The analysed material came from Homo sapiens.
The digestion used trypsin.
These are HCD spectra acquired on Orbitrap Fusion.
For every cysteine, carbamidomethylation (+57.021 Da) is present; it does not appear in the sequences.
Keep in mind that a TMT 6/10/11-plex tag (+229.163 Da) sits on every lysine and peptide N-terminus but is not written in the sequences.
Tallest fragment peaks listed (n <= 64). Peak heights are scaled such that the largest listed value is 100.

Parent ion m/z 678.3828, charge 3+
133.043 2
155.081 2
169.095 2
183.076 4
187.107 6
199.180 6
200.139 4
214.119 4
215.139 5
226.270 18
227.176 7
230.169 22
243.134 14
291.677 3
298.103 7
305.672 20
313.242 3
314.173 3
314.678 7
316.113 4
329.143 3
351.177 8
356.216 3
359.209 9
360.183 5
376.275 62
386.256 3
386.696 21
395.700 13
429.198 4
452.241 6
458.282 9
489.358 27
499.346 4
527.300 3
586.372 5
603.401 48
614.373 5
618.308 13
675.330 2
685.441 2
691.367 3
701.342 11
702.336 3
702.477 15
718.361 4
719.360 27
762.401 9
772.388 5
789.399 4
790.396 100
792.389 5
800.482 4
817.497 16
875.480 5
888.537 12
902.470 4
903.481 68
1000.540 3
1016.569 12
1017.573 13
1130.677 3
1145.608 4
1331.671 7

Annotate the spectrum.
imm(C(cam)): 133.043
int. LL-CO: 199.180
int. VN: 214.119
int. LE-CO: 215.139
int. LL: 227.176
tag ion: 230.169
int. LE: 243.134
int. EAD-H2O: 298.103
int. LEA: 314.173
int. EAD: 316.113
int. DVN: 329.143
int. LLE: 356.216
b1: 359.209
y1: 376.275
int. LEAD: 429.198
b2: 458.282
y2: 489.358
y3-NH3: 586.372
y3: 603.401
b3: 618.308
y4-NH3: 685.441
a4: 691.367
b4-H2O: 701.342
y4: 702.477
b4: 719.360
a5: 762.401
b5-H2O: 772.388
b5: 790.396
y5-NH3: 800.482
y5: 817.497
a6: 875.480
y6: 888.537
b6: 903.481
y7-NH3: 1000.540
b7: 1016.569
y7: 1017.573
y8: 1130.677
b8: 1145.608
b10: 1331.671

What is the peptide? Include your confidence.
EVCTALLEADVNIK 0.99